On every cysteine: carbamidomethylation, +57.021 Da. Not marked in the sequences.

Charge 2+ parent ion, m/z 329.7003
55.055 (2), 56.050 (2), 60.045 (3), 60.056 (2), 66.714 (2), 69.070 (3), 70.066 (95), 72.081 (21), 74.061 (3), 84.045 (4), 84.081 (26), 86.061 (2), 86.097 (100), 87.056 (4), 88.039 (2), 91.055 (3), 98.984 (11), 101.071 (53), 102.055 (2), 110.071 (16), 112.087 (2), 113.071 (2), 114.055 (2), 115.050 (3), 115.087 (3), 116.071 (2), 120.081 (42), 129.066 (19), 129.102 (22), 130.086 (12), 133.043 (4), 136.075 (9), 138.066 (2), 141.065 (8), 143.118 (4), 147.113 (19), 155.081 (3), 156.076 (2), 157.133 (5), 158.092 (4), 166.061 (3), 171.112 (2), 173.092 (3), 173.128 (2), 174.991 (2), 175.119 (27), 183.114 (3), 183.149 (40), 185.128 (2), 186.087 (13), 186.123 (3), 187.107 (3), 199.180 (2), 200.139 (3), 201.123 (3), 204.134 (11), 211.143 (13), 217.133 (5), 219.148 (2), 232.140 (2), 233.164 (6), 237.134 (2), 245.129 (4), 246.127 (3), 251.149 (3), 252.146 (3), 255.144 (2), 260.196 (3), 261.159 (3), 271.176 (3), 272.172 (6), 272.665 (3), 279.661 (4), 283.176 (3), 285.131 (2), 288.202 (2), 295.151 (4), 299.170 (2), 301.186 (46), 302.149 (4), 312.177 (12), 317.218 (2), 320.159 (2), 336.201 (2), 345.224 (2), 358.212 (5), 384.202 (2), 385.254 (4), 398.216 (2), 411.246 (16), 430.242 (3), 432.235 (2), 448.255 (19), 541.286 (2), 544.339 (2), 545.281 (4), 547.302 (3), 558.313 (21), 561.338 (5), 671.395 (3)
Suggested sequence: KATGPGK (0.90)
PTMs: none
Chemical formula: C28H51N9O9
Calculated monoisotopic mass: 657.3810 Da
Precursor error: +7.7 ppm
Bonds covered: 4 of 6
Interpreted peaks: 70.066 = imm. P, 74.061 = imm. T, 84.081 = imm. K-NH3, 129.102 = y1-H2O, 130.086 = y1-NH3, 147.113 = y1, 183.114 = b2-NH3, 186.123 = y2-H2O, 187.107 = y2-NH3, 200.139 = b2, 204.134 = y2, 283.176 = b3-H2O, 301.186 = b3

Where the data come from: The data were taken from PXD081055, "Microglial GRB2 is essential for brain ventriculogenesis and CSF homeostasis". The sample under study is from Mus musculus. Proteolytic enzyme: trypsin. The measurements used Q Exactive Plus as the mass spectrometer and HCD for fragmentation.